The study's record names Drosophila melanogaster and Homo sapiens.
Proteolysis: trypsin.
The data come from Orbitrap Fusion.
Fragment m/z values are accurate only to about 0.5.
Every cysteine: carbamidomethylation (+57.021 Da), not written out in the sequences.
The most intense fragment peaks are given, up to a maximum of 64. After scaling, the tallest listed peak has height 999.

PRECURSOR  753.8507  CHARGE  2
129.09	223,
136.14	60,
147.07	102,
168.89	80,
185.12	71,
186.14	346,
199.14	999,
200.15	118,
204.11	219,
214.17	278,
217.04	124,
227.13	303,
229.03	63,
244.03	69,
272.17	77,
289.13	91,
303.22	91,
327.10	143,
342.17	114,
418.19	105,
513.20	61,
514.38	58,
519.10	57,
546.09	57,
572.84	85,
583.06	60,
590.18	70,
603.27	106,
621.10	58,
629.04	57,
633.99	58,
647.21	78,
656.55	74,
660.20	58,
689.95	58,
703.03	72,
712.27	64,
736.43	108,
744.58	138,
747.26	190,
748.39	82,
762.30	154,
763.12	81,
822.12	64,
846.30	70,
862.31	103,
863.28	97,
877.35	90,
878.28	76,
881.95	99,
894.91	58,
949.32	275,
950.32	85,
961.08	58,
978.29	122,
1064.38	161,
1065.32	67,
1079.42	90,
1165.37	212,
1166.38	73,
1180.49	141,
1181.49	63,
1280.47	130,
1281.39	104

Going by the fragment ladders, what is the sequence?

For precursor m/z 753.8507 and charge 2+: neutral mass 1505.687 Da.

From the C-terminus, the y series, with water plus one proton (19.018) as its origin:
y1 147.07: +128.05 = K/Q
y2 204.11: +57.04 = G
y3 303.22: +99.11 = V
y4 418.19: +114.97 = D
y5 546.09: +127.90 = K/Q
y6 660.20: +114.11 = N
y7 747.26: +87.06 = S
y8 862.31: +115.05 = D
y9 949.32: +87.01 = S
y10 1064.38: +115.06 = D
y11 1165.37: +100.99 = T
y12 1280.47: +115.10 = D
Delta mass, final y ion to intact peptide (MH+): 226.22 = a gap that could be E + P, or L/I + L/I

The b ladder begins at 1.007 (a proton) and is read from the N-terminus:
b2 227.13: +226.12 = a gap that could be E + P, or L/I + L/I
b3 342.17: +115.04 = D

From these steps alone: [226.12 Da]DTDSDSN(K/Q)DVG(K/Q).

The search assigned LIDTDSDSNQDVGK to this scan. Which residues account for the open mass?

226.12 Da is LI, whose residues add up to 226.168.
The peptide's calculated mass is 1505.685 Da.

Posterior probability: 99%
Annotated peaks:
199.14: a2
186.14: y2-H2O
227.13: b2
949.32: y9
129.09: y1-H2O
204.11: y2
1165.37: y11
747.26: y7
1064.38: y10
1280.47: y12
342.17: b3
418.19: y4
1281.39: y12 isotope
862.31: y8
147.07: y1
303.22: y3
950.32: y9 isotope
748.39: y7 isotope
1166.38: y11 isotope
1065.32: y10 isotope
660.20: y6
546.09: y5